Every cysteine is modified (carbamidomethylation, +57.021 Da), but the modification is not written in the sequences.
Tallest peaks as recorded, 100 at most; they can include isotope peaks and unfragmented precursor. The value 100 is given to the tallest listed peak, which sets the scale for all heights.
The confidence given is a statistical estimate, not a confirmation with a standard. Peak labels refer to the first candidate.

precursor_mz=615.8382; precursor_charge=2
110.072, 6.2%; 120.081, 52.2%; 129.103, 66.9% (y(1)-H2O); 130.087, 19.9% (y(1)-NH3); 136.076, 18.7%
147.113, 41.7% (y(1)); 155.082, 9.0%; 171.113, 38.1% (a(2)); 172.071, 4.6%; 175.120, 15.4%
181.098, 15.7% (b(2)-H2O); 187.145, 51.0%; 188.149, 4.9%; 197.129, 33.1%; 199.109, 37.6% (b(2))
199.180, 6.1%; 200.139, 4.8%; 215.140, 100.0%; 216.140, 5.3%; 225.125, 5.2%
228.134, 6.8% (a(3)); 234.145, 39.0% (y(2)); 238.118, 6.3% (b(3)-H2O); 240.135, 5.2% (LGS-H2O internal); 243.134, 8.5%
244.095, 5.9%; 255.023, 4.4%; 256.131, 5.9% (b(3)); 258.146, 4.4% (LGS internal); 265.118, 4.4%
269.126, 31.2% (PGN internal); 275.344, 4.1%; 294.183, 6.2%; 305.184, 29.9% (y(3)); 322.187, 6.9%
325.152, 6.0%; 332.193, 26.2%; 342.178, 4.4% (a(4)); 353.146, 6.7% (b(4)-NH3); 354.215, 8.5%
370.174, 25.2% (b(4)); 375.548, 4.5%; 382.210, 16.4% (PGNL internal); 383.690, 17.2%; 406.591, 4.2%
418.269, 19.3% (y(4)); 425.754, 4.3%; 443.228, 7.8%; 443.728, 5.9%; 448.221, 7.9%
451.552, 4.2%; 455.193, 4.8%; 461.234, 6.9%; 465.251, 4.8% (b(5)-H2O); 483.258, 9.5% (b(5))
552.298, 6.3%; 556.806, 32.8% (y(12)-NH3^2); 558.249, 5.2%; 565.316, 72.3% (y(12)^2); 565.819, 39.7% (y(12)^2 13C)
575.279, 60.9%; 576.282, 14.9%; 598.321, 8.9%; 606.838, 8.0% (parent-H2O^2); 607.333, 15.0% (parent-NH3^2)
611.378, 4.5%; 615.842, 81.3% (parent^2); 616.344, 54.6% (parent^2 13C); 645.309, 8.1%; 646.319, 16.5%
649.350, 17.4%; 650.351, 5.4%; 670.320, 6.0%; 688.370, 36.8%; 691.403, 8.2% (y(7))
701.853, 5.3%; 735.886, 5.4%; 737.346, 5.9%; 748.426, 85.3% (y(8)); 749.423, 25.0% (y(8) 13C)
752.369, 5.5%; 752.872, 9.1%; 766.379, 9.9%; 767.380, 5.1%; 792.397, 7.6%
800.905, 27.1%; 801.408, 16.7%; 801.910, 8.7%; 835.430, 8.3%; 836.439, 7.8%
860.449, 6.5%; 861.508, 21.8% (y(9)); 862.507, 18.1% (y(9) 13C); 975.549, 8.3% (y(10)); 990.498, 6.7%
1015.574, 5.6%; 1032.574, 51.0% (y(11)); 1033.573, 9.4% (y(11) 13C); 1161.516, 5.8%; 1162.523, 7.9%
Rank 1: TPGNLGSSVLASK
Chance of being right: 90%
Modifications: none
Monoisotopic mass: 1229.6616 Da
Precursor mass error: +0.2 ppm
Intensity explained: 54%
Cleavages seen: 10 of 12
Organism: Homo sapiens
Stretches of unproven order: S7-V9

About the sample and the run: Sample source (organism): Homo sapiens. MS/MS fragmentation: HCD.